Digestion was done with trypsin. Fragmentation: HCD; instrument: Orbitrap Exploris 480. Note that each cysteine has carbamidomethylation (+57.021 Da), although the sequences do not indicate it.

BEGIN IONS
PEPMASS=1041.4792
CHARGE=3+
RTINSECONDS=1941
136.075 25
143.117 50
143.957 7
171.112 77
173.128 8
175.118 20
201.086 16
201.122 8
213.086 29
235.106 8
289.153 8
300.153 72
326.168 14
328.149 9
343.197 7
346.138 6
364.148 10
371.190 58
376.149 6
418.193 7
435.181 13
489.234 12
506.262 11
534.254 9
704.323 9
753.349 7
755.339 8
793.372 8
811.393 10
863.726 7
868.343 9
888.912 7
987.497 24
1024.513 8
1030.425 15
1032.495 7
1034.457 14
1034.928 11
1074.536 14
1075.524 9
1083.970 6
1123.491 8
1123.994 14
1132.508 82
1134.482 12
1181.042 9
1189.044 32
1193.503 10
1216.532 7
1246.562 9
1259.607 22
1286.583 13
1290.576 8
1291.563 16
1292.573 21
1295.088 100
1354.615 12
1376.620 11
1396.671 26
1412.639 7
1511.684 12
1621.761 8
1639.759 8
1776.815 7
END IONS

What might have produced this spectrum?
AVEAYPDIPVCMHQDHGQSPSVCQGAIR - almost certain, 99%

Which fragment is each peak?
ion	m/z
y23²⁺	1295.088
y20²⁺	1132.508
b2	171.112
b3	300.153
b4	371.190
a2	143.117
y21²⁺	1189.044
PD internal	213.086
y13	1396.671
Y immonium	136.075
y9	987.497
y12	1259.607
y1	175.118
EA internal	201.086
PDI internal	326.168
y20-NH3²⁺	1123.994
y10	1074.536
y18²⁺	1034.457
y23-NH3²⁺	1286.583
YPDI internal	489.234
y14	1511.684
a5	506.262
y24²⁺	1376.620
EAY internal	364.148
y22²⁺	1246.562
b5	534.254
y15-H2O	1621.761
y20-H2O²⁺	1123.491
y15	1639.759
AY internal	235.106
y16	1776.815
y16²⁺	888.912
a4	343.197
EAY-H2O internal	346.138
YPD internal	376.149
y19²⁺	1083.970

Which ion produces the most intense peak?
The annotation at m/z 1295.088 is y23²⁺, which stands for the last 23 residues (PDIPVCMHQDHGQSPSVCQGAIR), charge 2+.